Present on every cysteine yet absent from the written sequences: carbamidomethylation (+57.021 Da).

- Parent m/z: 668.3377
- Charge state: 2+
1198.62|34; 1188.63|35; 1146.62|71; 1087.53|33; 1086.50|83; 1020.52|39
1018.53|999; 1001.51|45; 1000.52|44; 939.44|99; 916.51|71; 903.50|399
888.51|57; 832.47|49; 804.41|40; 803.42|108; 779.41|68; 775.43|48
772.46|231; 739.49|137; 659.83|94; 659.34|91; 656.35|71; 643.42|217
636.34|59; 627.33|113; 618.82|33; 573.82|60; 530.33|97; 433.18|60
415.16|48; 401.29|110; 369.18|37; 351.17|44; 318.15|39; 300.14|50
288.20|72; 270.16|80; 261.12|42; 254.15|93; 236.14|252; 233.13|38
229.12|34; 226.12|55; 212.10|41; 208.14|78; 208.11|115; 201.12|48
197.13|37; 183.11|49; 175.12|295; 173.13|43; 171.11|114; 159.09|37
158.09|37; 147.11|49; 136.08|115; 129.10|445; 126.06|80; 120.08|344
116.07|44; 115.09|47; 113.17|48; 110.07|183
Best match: (ac)-M(ox)KDMELELLR
Estimated probability: 90%
PTMs: acetylation on the N-terminus and oxidation on M1; Chemical formula: C56H98N14O19S2; Monoisotopic mass: 1334.6574 Da; Precursor mass error: +2.6 ppm; Backbone bonds with an ion: 9 of 9; Protein match: Laminin subunit beta-3 (LAMB3, Q13751); Location: 1126-1135
Peak assignments:
158.09 y1-NH3
175.12 y1
254.15 b2-CH4SO
288.20 y2
300.14 b2-H2O
318.15 b2
369.18 b3-CH4SO
401.29 y3
415.16 b3-H2O
433.18 b3
530.33 y4
573.82 y9^2
636.34 parent-CH4SO^2
643.42 y5
659.34 parent-H2O^2
659.83 parent-H2O^2 M+1
772.46 y6
903.50 y7
1000.52 y8-H2O
1001.51 y8-H2O M+1
1018.53 y8
1146.62 y9

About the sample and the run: Sample source (organism): Homo sapiens. Sample conditions: material: integrin adhesion complexes from keratinocytes; time: 72 h culture; extract: DTBP-crosslinked integrin adhesion complex isolation, in-gel trypsin digestion. The digesting enzyme was trypsin. MS instrument: Q Exactive HF.